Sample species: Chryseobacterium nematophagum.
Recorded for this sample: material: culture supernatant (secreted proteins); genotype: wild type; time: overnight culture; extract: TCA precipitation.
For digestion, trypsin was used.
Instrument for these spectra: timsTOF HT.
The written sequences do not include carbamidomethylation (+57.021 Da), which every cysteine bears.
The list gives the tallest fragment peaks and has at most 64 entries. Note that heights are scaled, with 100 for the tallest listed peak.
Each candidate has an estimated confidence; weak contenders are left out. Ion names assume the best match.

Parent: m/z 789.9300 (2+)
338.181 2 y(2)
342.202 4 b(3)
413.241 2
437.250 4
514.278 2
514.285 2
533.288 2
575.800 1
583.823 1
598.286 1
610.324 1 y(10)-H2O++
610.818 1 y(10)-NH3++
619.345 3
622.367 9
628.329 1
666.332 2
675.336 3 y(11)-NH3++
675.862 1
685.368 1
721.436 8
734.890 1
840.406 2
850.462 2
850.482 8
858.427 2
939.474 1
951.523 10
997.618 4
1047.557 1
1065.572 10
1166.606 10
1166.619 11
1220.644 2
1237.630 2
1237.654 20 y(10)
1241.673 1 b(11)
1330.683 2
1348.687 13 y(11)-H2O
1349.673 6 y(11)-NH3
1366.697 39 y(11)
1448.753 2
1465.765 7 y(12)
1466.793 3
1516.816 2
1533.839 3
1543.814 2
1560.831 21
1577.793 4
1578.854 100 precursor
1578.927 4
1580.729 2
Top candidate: IVELSEKNAKEYR [good, 90%]
Molecular formula: C69H115N19O23 | Precursor error: +2.6 ppm | Matched intensity: 57% | Cleavages seen: 4 of 12 | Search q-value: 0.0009 | Order not shown by the fragments: L4-E11, Y12-R13